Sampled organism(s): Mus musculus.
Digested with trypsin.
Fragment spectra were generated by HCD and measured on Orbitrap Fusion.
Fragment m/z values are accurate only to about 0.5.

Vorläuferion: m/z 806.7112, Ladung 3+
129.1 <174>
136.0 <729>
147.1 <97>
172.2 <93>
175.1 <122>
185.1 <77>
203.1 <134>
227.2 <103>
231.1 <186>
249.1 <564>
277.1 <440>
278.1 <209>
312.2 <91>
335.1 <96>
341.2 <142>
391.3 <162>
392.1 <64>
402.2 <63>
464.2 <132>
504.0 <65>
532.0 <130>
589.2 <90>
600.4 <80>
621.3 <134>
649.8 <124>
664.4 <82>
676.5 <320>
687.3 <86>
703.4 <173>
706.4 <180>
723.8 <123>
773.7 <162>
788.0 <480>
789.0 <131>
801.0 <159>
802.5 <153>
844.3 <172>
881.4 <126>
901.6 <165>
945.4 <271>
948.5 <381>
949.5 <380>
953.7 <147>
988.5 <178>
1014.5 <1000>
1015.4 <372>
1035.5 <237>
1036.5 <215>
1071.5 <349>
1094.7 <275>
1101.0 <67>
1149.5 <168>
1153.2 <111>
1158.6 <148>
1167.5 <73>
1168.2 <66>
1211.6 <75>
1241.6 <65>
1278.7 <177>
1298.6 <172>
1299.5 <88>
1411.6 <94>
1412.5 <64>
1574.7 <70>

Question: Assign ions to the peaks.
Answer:
- Imm-Y, 136.0
- y1+, 175.1
- a2+, 249.1
- b2+, 277.1
- b3+, 391.3
- a5+, 589.2
- y13++, 649.8
- y19+++, 676.5
- y6+, 703.4
- y14++, 706.4
- y15++, 788.0
- precursor-H2O+++, 801.0
- b7+ or y16++, 844.3
- y17++, 901.6
- y10+, 945.4
- y19++, 1014.5
- y20++, 1071.5
- y21++, 1153.2
- y12+, 1211.6
- y13+, 1298.6
- y13+ isotope, 1299.5
- y14+, 1411.6
- y14+ isotope, 1412.5
- y15+, 1574.7

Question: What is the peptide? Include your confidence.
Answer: {"LYNPENIYLSEHGGGAGNNWGR": "99%"}

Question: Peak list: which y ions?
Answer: y1, y6, y10, y12, y13, y14, y15, y17, y19, y20 and y21.

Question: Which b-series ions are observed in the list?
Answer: b2 and b3.

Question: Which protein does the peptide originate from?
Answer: Tubulin gamma-2 chain (Tubg2, Q8VCK3), residues 85 to 106.

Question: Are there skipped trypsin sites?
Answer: Count: 0.